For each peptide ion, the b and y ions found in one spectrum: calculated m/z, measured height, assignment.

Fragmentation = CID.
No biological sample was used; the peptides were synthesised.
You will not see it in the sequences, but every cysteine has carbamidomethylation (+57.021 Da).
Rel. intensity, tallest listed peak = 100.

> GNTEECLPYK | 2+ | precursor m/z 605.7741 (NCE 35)
273.119 9 b3
310.176 4 y2
340.675 2 y5²⁺
402.162 9 b4
407.229 100 y3
520.313 58 y4
531.205 5 b5
577.263 6 y9²⁺
680.344 25 y5
691.235 7 b6
804.319 29 b7
809.386 49 y6
901.372 3 b8
938.429 29 y7
1039.476 18 y8
1064.435 9 b9

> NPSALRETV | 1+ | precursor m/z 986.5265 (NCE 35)
299.135 2 b3
370.172 9 b4
483.256 21 b5
504.278 9 y4
617.362 11 y5
639.357 64 b6
688.399 26 y6
768.400 43 b7
775.431 100 y7
869.448 40 b8
872.484 31 y8

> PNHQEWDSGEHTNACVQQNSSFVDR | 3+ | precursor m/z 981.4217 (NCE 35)
290.146 2 y2
303.635 1 b5²⁺
349.162 5 b3
355.677 1 y6²⁺
389.214 2 y3
412.698 1 y7²⁺
476.728 2 y8²⁺
477.220 5 b4
526.215 2 b9²⁺
536.283 9 y4
540.757 3 y9²⁺
590.736 9 b10²⁺
606.263 10 b5
623.315 8 y5
659.266 4 b11²⁺
670.307 2 y11²⁺
705.825 1 y12²⁺
709.790 4 b12²⁺
710.347 25 y6
766.811 25 b13²⁺
792.342 13 b6
802.330 17 b14²⁺
813.370 4 y14²⁺
824.390 21 y7
882.345 52 b15²⁺
907.369 47 b7
931.879 12 b16²⁺
946.421 36 y16²⁺
952.448 100 y8
994.401 6 b8
995.908 8 b17²⁺
1018.448 64 y18²⁺
1051.423 14 b9
1059.938 15 b18²⁺
1075.961 16 y19²⁺
1080.507 29 y9
1116.959 9 b19²⁺
1160.475 13 b20²⁺
1179.575 20 y10
1180.465 29 b10
1203.991 2 b21²⁺
1297.552 13 y22²⁺
1317.524 4 b11
1339.606 26 y11
1384.573 26 b24²⁺
1410.643 12 y12
1418.572 4 b12
1524.686 11 y13
1603.652 3 b14
1625.734 10 y14
1762.793 2 y15
1862.751 1 b16

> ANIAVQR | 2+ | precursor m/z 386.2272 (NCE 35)
175.119 16 y1
186.087 49 b2
293.687 8 y5²⁺
299.171 46 b3
303.178 24 y2
350.709 9 y6²⁺
370.208 29 b4
402.246 52 y3
469.277 11 b5
473.283 100 y4
586.367 46 y5
597.336 6 b6

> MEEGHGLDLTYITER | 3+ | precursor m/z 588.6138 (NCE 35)
175.119 3 y1
259.650 2 y4²⁺
261.090 7 b2
304.162 11 y2
341.182 18 y5²⁺
377.663 2 b7²⁺
390.133 7 b3
391.706 15 y6²⁺
405.209 67 y3
435.177 9 b8²⁺
448.248 3 y7²⁺
491.719 18 b9²⁺
518.293 100 y4
542.242 56 b10²⁺
562.303 8 y9²⁺
584.213 2 b5
623.774 39 b11²⁺
641.235 1 b6
659.344 2 y11²⁺
680.316 26 b12²⁺
681.357 89 y5
687.854 7 y12²⁺
730.840 25 b13²⁺
752.376 28 y13²⁺
754.319 6 b7
782.404 23 y6
795.361 3 b14²⁺
816.897 21 y14²⁺
869.346 7 b8
895.488 3 y7
982.430 12 b9
1010.515 2 y8
1083.478 16 b10
1246.541 5 b11

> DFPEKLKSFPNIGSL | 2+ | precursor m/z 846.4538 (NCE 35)
360.155 1 b3
389.239 3 y4
473.256 2 b8²⁺
481.769 1 y9²⁺
489.198 2 b4
503.282 2 y5
538.311 1 y10²⁺
546.790 1 b9²⁺
600.335 33 y6
602.358 7 y11²⁺
617.293 4 b5
652.338 3 b11²⁺
666.880 5 y12²⁺
708.880 6 b12²⁺
715.406 83 y13²⁺
730.377 17 b6
737.390 4 b13²⁺
747.404 13 y7
780.906 57 b14²⁺
788.940 100 y14²⁺
834.436 10 y8
858.472 5 b7
945.504 5 b8
962.531 15 y9
1075.615 15 y10
1092.572 21 b9
1189.625 2 b10
1203.710 5 y11
1303.668 2 b11
1332.752 2 y12
1429.805 3 y13

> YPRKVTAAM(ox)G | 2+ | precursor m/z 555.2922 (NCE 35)
223.075 19 y2
294.112 12 y3
408.740 6 b7²⁺
417.224 6 b3
425.234 12 y8²⁺
444.259 50 b8²⁺
466.197 19 y5
473.761 19 y9²⁺
517.776 100 b9²⁺
545.319 31 b4
644.388 31 b5
745.436 12 b6
816.473 31 b7
887.510 50 b8

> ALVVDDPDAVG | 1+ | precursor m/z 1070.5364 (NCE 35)
383.265 1 b4
458.225 5 y5
498.292 2 b5
573.251 2 y6
613.319 8 b6
688.278 1 y7
787.347 3 y8
825.399 2 b8
886.415 2 y9
896.436 36 b9
995.504 100 b10
999.499 1 y10